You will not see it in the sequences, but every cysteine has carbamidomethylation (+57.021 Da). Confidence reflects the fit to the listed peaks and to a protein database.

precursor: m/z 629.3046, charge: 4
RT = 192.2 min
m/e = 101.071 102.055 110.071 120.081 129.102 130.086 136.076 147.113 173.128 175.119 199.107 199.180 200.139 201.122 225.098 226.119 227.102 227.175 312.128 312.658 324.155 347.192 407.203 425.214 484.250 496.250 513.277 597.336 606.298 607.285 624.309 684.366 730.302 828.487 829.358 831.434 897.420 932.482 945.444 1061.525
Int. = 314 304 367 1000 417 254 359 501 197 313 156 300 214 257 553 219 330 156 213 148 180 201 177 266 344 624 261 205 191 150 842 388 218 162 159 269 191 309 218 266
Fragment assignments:
147.113 → y1
347.192 → y3
484.250 → y4
597.336 → y5
684.366 → y6
831.434 → y7
932.482 → y8
1061.525 → y9
945.444 → y17(2+)
225.098 → b2
312.128 → b3
425.214 → b4
496.250 → b5
624.309 → b6
312.658 → b6(2+)
129.102 → y1-H2O
130.086 → y1-NH3
407.203 → b4-H2O
606.298 → b6-H2O
607.285 → b6-NH3
173.128 → SL-CO internal
199.107 → PE-CO internal
201.122 → SL internal
226.119 → QP internal
227.102 → PE internal
324.155 → PPE internal
101.071 → immonium Q
102.055 → immonium E
110.071 → immonium H
120.081 → immonium F
Ranking:
  SHSLAQPPEFDSGVETFSIHAEK isolated at M+1 90%
Theoretical neutral mass: 2512.1870 Da
Cleavages seen: 13 of 22
Source protein: Tight junction protein 1 (TJP1, Q07157)
Organism: Homo sapiens
Residues the ladder does not order: S1-H2, P7-V14, A21-E22

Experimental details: The biological material was derived from Homo sapiens. Conditions of this sample: material: cell line; strain: TYKNUCP. The proteins were cleaved with trypsin. The fragmentation method was HCD.